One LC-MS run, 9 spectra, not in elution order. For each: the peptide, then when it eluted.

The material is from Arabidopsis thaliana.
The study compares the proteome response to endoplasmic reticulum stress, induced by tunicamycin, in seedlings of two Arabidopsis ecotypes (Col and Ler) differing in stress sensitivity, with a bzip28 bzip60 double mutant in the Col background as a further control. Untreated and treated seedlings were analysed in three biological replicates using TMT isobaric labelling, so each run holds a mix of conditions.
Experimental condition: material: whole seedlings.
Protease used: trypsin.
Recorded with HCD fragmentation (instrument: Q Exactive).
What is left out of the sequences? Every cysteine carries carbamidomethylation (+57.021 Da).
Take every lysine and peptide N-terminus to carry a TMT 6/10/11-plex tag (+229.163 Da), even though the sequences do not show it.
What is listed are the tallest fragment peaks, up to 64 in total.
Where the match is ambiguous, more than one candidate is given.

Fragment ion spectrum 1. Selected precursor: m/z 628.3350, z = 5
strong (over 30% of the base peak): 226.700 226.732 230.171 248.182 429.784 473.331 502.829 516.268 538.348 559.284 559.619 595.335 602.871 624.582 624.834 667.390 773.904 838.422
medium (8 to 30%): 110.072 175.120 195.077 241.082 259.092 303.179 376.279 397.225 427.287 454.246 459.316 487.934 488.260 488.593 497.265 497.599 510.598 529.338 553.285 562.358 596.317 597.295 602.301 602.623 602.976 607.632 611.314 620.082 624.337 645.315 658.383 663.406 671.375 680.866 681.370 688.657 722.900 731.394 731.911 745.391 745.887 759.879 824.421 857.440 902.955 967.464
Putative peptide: RKDSEDGNEGEEEEASSKPK (0.90)
Assigned peaks:
  376.279 y1
  473.331 y2
  459.316 y4^2+
  502.829 y5^2+
  538.348 y6^2+
  602.871 y7^2+
  667.390 y8^2+
  731.911 y9^2+
  429.784 b3^2+
  595.335 b6^2+
  397.225 b6^3+
  680.866 b8^2+
  454.246 b8^3+
  745.391 b9^2+
  497.265 b9^3+
  773.904 b10^2+
  516.268 b10^3+
  838.422 b11^2+
  559.284 b11^3+
  902.955 b12^2+
  602.301 b12^3+
  967.464 b13^2+
  645.315 b13^3+
  529.338 y6-H2O^2+
  658.383 y8-H2O^2+
  722.900 y9-H2O^2+
  241.082 int EE-H2O
  259.092 int EE
  230.171 tag ion
  497.599 b9^3+ M+1
  559.619 b11^3+ M+1
  681.370 b8^2+ M+1
  745.887 b9^2+ M+1
Eluted at 7.3 min

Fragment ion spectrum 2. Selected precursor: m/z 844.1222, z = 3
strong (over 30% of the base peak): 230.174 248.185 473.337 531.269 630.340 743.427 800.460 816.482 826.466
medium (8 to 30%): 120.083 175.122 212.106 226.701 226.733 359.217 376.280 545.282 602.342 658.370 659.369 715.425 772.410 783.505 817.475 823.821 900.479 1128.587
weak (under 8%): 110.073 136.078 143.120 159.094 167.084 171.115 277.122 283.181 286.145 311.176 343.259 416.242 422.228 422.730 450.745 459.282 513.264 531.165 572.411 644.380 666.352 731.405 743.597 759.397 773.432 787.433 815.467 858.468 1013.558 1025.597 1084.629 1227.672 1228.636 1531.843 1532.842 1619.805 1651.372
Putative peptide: EGEIGGAGLDVFEDEPNVPK (0.99)
Assigned peaks:
  376.280 y1
  473.337 y2
  572.411 y3
  783.505 y5
  759.397 y11^2+
  359.217 b1
  416.242 b2
  545.282 b3
  658.370 b4
  772.410 b6
  900.479 b8
  1013.558 b9
  1128.587 b10
  1227.672 b11
  286.145 int GLD
  311.176 int PNV
  120.083 immonium F
  230.174 tag ion
Eluted at 36.4 min

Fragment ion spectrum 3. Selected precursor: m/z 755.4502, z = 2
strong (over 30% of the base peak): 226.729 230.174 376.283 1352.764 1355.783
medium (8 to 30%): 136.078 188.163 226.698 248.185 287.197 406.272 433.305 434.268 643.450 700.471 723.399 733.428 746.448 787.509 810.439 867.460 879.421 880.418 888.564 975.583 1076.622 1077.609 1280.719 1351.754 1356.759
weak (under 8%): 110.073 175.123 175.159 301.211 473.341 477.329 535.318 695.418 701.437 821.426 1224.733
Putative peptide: GFTSTSGPLGK (0.99)
Assigned peaks:
  376.283 y1
  433.305 y2
  643.450 y4
  700.471 y5
  787.509 y6
  888.564 y7
  975.583 y8
  1076.622 y9
  287.197 b1
  434.268 b2
  535.318 b3
  723.399 b5
  810.439 b6
  867.460 b7
  1077.609 b9
  406.272 a2
  746.448 p-H2O^2+
  230.174 tag ion
Eluted at 21.8 min

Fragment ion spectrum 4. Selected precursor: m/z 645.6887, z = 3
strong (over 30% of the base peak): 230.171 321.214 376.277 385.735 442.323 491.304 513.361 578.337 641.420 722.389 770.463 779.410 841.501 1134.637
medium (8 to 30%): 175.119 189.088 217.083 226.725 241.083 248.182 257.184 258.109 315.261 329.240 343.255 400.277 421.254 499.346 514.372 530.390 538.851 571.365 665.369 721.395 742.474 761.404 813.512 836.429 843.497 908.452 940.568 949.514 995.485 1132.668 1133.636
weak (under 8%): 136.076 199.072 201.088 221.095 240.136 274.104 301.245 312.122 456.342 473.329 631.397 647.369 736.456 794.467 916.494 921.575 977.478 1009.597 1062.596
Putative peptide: VLAQEAVSEGGSSDK (0.90)
Assigned peaks:
  376.277 y1
  491.304 y2
  578.337 y3
  665.369 y4
  722.389 y5
  779.410 y6
  908.452 y7
  995.485 y8
  329.240 b1
  442.323 b2
  513.361 b3
  641.420 b4
  770.463 b5
  841.501 b6
  940.568 b7
  761.404 y6-H2O
  977.478 y8-H2O
  1009.597 b8-H2O
  301.245 a1
  742.474 a5
  813.512 a6
  189.088 int SE-CO
  199.072 int SE-H2O
  201.088 int EA
  217.083 int SE
  258.109 int QE
  274.104 int SEG
  230.171 tag ion
  514.372 b3 M+1
Eluted at 17.7 min

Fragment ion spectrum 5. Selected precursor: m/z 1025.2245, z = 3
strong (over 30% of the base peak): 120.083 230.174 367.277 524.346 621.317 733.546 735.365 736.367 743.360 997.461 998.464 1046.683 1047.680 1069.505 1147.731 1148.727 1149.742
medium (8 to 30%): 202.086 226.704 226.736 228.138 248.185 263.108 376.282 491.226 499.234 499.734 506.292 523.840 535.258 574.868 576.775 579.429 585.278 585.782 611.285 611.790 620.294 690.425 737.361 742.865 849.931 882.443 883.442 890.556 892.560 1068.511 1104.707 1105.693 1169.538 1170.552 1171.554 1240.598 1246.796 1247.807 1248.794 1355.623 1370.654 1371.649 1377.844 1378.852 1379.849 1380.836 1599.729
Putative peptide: FEDNFDATSNLNVMVTPTDKK (0.99)
Assigned peaks:
  376.282 y1
  733.546 y2
  367.277 y2^2+
  1046.683 y5
  523.840 y5^2+
  1147.731 y6
  1246.796 y7
  1377.844 y8
  506.292 b2
  621.317 b3
  735.365 b4
  882.443 b5
  997.461 b6
  1068.511 b7
  1169.538 b8
  1370.654 b10
  120.083 immonium F
  230.174 tag ion
  883.442 b5 M+1
  1148.727 y6 M+1
  1149.742 y6 M+2
  1371.649 b10 M+1
Eluted at 35.0 min

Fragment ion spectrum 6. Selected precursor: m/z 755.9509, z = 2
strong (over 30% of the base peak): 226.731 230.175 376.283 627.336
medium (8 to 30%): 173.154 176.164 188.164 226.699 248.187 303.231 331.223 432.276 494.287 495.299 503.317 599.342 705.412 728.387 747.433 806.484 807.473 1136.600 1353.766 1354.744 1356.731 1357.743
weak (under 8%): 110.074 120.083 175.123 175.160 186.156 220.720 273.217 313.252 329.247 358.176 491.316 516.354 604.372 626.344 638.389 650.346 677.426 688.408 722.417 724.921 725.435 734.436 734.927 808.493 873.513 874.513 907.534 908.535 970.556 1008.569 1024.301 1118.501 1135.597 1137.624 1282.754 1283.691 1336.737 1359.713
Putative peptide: TTATTPAFDK (0.90)
Assigned peaks:
  376.283 y1
  491.316 y2
  638.389 y3
  806.484 y5
  907.534 y6
  1008.569 y7
  331.223 b1
  432.276 b2
  503.317 b3
  604.372 b4
  705.412 b5
  873.513 b7
  1135.597 b9
  303.231 a1
  677.426 a5
  747.433 p-NH3^2+
  120.083 immonium F
  230.175 tag ion
Eluted at 16.2 min

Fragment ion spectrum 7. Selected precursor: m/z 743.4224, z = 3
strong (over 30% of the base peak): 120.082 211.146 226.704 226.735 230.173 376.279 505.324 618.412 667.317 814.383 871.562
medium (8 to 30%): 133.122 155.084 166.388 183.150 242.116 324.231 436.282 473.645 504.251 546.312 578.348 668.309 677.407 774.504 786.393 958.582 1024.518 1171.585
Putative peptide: NCYFPLFVSPGVLEK (0.99)
Assigned peaks:
  376.279 y1
  505.324 y2
  618.412 y3
  774.504 y5
  871.562 y6
  436.282 y6^2+
  958.582 y7
  504.251 b2
  667.317 b3
  814.383 b4
  1024.518 b6
  1171.585 b7
  786.393 a4
  155.084 int PG
  183.150 int PL-CO
  211.146 int PL
  242.116 int SPG
  120.082 immonium F
  230.173 tag ion
  668.309 b3 M+1
Eluted at 50.8 min

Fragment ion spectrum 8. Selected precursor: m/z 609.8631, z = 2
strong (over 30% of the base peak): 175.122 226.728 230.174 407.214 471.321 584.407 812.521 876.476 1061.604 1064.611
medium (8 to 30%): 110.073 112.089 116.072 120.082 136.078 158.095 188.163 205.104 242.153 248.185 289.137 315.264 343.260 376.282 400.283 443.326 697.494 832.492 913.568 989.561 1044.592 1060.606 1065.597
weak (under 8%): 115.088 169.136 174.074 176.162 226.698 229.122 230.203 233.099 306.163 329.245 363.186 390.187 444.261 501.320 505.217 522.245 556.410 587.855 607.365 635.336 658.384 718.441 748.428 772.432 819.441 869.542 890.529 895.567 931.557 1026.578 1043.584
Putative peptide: LGALIDTMR (0.99)
Assigned peaks:
  175.122 y1
  306.163 y2
  407.214 y3
  522.245 y4
  635.336 y5
  819.441 y7
  876.476 y8
  343.260 b1
  400.283 b2
  471.321 b3
  584.407 b4
  697.494 b5
  812.521 b6
  913.568 b7
  158.095 y1-NH3
  289.137 y2-NH3
  390.187 y3-NH3
  505.217 y4-NH3
  895.567 b7-H2O
  315.264 a1
  443.326 a3
  556.410 a4
  205.104 int TM-CO
  229.122 int ID
  233.099 int TM
  242.153 int GAL
  112.089 immonium R-NH3
  230.174 tag ion
Eluted at 34.6 min

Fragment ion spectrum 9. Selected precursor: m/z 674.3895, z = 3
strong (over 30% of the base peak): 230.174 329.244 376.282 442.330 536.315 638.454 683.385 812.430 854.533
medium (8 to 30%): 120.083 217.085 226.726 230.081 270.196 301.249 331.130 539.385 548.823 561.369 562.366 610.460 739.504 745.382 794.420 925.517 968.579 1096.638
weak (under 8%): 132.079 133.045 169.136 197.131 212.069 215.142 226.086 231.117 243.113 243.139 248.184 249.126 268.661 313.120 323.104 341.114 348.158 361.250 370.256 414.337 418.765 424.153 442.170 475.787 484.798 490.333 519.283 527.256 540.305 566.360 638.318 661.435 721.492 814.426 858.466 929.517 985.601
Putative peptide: VLPVTDNQLEFCK (0.99)
Assigned peaks:
  376.282 y1
  536.315 y2
  268.661 y2^2+
  683.385 y3
  812.430 y4
  925.517 y5
  329.244 b1
  442.330 b2
  539.385 b3
  638.454 b4
  739.504 b5
  854.533 b6
  968.579 b7
  1096.638 b8
  519.283 y2-NH3
  794.420 y4-H2O
  721.492 b5-H2O
  301.249 a1
  414.337 a2
  610.460 a4
  169.136 int PV-CO
  197.131 int PV
  215.142 int LE-CO
  217.085 int TD
  230.081 int DN
  243.113 int NQ
  243.139 int LE
  313.120 int TDN-H2O
  331.130 int TDN
  527.256 int PVTDN
  120.083 immonium F
  133.045 immonium C(cam)
  230.174 tag ion
Eluted at 35.8 min